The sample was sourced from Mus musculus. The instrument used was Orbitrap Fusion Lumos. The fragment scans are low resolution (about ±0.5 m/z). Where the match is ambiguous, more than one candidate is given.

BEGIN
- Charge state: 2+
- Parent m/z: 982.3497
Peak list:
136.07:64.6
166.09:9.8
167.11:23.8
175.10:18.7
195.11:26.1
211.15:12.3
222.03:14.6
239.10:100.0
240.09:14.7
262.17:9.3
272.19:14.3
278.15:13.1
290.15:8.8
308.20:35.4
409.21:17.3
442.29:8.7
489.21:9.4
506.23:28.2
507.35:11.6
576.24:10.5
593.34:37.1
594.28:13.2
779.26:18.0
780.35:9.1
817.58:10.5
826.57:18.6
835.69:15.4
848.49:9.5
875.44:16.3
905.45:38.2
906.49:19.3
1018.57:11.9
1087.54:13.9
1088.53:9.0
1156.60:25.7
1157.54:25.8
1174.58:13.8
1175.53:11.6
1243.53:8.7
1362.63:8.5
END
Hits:
1. THS[Phospho]TS[Phospho]SSIGS[Phospho]GESPFSR | very low, 20%
2. THS[Phospho]TSS[Phospho]SIGS[Phospho]GESPFSR | very low, 15%
3. THS[Phospho]TSSS[Phospho]IGS[Phospho]GESPFSR | very low, 15%
4. THS[Phospho]T[Phospho]SSSIGS[Phospho]GESPFSR | very low, 10%
Precursor neutral mass: 1962.685 Da
Assignments for the leading candidate:
ion	m/z
b2	239.10
y9-H3PO4	905.45
y5	593.34
b3-H3PO4	308.20
y4	506.23
y9-H3PO4 iso1	906.49
y1	175.10
y7	779.26
y3 or b4-H3PO4	409.21
b2-NH3	222.03
y5 iso1	594.28
a2	211.15
y10-H3PO4	1018.57
y4 iso1	507.35
b5-H3PO4 or y5-NH3	576.24
y8-H3PO4	848.49
y4-NH3 or b4-H2O	489.21
y2	262.17
y7 iso1	780.35